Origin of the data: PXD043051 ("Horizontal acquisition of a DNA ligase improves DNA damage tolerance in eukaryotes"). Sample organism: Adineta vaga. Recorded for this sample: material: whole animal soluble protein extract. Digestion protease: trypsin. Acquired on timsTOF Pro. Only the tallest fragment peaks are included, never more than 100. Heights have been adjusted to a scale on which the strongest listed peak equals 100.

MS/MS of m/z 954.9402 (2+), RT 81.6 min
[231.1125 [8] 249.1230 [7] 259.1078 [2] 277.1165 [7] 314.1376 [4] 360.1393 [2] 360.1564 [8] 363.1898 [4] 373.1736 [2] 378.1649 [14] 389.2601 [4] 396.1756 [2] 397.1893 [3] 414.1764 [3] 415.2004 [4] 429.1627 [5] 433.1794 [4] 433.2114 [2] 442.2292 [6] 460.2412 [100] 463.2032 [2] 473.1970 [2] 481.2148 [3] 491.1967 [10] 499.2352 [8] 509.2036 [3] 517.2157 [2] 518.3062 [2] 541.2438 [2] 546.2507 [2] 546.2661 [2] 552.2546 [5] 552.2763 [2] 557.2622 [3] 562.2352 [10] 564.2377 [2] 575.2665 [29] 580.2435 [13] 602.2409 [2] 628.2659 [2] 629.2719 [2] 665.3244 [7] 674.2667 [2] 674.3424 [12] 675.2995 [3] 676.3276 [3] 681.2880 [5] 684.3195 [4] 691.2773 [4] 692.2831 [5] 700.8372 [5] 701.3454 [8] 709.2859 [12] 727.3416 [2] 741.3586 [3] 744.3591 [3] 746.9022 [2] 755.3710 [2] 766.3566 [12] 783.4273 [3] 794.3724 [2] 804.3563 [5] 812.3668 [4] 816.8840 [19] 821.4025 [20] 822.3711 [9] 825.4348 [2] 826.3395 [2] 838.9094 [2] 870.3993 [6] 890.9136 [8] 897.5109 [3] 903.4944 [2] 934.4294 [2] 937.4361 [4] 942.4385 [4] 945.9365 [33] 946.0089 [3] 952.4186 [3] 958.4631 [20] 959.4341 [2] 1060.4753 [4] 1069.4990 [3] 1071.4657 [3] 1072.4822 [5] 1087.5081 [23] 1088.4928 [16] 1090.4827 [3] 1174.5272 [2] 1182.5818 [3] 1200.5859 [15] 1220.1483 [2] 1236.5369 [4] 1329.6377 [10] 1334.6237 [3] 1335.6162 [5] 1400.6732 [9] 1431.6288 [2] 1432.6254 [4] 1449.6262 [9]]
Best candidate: EFTMAEIEHFVDPTDK
Certainty: very strong, 99%
Could also be: n/a
Mods: none
Molecular formula: C85H125N19O29S
Calculated monoisotopic mass: 1907.8611 Da
Mass error: +2.5 ppm
Explained intensity: 71%
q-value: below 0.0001
Order not shown by the fragments: E1-F2, T14-K16
Explained peaks:
249.1230  a2
259.1078  b2-H2O
277.1165  b2
360.1564  b3-H2O
363.1898  y3
378.1649  b3
414.1764  EHF internal
429.1627  DPTD internal
442.2292  y4-H2O
460.2412  y4
481.2148  a4
491.1967  b4-H2O
509.2036  b4
557.2622  y5-H2O
562.2352  b5-H2O
575.2665  y5
580.2435  b5
665.3244  y11 2+
674.3424  y6
681.2880  a6
691.2773  b6-H2O
700.8372  y12 2+
701.3454  y12 2+ iso1
709.2859  b6
766.3566  y13 2+
794.3724  a7
804.3563  b7-H2O
816.8840  y14 2+
821.4025  y7
822.3711  b7
945.9365  precursor-H2O 2+
958.4631  y8
1069.4990  y9-H2O
1087.5081  y9
1182.5818  y10-H2O
1200.5859  y10
1329.6377  y11
1334.6237  b11
1335.6162  b11 iso1
1400.6732  y12
1431.6288  b12-H2O
1432.6254  b12-H2O iso1
1449.6262  b12